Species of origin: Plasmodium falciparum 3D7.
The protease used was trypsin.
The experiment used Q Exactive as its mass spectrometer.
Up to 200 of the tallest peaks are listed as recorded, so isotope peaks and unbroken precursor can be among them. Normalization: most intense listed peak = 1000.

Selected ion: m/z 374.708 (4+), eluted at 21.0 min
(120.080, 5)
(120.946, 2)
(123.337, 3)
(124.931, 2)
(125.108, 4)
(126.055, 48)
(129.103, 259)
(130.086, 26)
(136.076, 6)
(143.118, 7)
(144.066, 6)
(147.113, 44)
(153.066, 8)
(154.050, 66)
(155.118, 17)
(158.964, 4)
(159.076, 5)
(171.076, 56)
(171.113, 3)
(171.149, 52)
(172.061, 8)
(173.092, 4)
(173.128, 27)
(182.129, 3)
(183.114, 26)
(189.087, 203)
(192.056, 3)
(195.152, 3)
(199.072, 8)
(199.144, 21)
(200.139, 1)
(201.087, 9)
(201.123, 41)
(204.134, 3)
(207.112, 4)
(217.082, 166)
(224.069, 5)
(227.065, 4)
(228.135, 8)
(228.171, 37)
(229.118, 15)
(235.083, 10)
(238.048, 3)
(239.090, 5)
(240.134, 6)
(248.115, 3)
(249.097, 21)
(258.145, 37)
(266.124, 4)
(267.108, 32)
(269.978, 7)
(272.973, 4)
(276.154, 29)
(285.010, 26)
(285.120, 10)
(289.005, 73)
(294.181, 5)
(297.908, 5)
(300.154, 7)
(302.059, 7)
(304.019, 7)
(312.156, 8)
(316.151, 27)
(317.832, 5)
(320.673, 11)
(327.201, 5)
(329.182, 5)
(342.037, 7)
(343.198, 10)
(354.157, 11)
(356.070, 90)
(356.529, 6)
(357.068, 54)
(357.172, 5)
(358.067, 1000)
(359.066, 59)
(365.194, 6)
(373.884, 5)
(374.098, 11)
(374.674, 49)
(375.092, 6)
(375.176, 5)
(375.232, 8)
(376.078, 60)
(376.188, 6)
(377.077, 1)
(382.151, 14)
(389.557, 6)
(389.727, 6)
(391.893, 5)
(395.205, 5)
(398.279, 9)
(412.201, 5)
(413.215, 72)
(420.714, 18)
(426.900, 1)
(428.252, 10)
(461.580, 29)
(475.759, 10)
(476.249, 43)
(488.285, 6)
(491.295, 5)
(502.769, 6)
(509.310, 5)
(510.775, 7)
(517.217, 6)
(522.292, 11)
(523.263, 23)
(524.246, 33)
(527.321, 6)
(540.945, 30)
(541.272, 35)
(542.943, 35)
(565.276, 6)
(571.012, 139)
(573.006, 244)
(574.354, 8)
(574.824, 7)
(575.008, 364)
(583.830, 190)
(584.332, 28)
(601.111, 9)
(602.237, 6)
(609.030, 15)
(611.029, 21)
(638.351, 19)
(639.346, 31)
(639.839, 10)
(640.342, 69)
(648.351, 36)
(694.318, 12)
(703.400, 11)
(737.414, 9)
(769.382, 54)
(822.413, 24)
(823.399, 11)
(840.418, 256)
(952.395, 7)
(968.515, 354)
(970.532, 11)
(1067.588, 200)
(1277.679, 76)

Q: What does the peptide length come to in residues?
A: Residue count: 13.

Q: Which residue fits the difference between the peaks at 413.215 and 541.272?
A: The spacing comes out at 128.057. That corresponds to glutamine (Q), residue mass 128.059.

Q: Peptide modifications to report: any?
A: Modifications to report: none.

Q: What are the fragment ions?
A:
ion	m/z
y1-H2O+	129.103
y1-NH3+	130.086
y1+	147.113
a2+	173.128
b2-H2O+	183.114
b2+	201.123
y3++	207.112
y2-H2O+	258.145
y2+	276.154
internal-AEV	300.154
b3-H2O+	312.156
internal-SEV	316.151
y5++	320.673
internal-KAE	329.182
y9+++	356.529
internal-VQH	365.194
y10+++	389.557
y3-H2O+	395.205
y7-NH3++	412.201
y3+	413.215
y7++	420.714
internal-VKAE	428.252
y12+++	461.580
y8-H2O++	475.759
y8-NH3++	476.249
y4-H2O+	523.263
y4-NH3+	524.246
y4+	541.272
y10-H2O++	574.824
y10++	583.830
y10++ isotope	584.332
y11-H2O++	639.346
y11-NH3++	639.839
y5+	640.342
y11++	648.351
y6+	769.382
y7-H2O+	822.413
y7-NH3+	823.399
y7+	840.418
y8+	968.515
y9+	1067.588
y11-H2O+	1277.679

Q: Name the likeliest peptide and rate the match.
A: LSEVVKAEVQHEK (secure)

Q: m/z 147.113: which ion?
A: The signal at m/z 147.113 is annotated y1+: the last residue (K), charge 1+.

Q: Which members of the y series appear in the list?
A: y1, y2, y3, y4, y5, y6, y7, y8, y9, y10, y11 and y12.

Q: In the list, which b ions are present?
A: b2.